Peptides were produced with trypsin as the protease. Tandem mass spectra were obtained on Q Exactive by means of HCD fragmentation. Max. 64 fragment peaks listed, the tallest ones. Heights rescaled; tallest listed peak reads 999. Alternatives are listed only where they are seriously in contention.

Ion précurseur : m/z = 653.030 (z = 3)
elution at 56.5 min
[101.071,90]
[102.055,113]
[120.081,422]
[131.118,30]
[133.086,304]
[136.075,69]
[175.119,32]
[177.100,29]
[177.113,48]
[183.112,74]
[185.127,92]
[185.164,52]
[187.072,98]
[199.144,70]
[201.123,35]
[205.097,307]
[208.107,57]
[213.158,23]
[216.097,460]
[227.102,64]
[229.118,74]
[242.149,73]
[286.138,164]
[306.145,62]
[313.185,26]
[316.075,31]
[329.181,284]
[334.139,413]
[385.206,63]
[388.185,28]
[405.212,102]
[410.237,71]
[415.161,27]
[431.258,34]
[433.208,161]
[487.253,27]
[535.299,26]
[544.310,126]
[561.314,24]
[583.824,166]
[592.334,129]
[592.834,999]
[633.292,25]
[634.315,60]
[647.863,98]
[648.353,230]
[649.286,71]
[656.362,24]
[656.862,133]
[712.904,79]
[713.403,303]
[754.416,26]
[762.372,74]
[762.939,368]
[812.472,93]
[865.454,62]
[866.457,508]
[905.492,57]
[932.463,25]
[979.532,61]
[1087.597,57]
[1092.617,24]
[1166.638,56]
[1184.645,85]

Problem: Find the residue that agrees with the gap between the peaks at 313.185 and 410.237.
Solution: The spacing of 97.052 matches proline (P), whose residue mass is 97.053.

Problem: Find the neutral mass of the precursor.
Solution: 1956.068 Da. Working: subtract the proton mass 1.00728 from the m/z, then multiply by 3.

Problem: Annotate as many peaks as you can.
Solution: 101.071 -> imm Q, 102.055 -> imm E, 120.081 -> imm F, 177.100 -> a2, 185.127 -> y1, 185.164 -> VL-28 internal, 187.072 -> GE internal, 199.144 -> VV internal, 201.123 -> EV-28 internal, 205.097 -> b2, 213.158 -> VL internal, 227.102 -> PE internal, 229.118 -> EV internal, 242.149 -> LQ internal, 286.138 -> GEV internal, 306.145 -> a3, 313.185 -> y2, 334.139 -> b3, 385.206 -> GEVV internal, 405.212 -> a4, 410.237 -> y3, 431.258 -> y7^2, 433.208 -> b4, 535.299 -> y9-18^2, 544.310 -> y9^2, 583.824 -> y10-18^2, 592.834 -> y10^2, 647.863 -> y11-18^2, 648.353 -> y11-17^2, 656.862 -> y11^2, 713.403 -> y12^2, 754.416 -> y13-17^2, 762.939 -> y13^2, 812.472 -> y14^2, 1087.597 -> y9, 1166.638 -> y10-18

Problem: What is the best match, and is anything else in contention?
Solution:
* FGEVVLQPPELTAR(+10.01)PQR(+10.01) | confident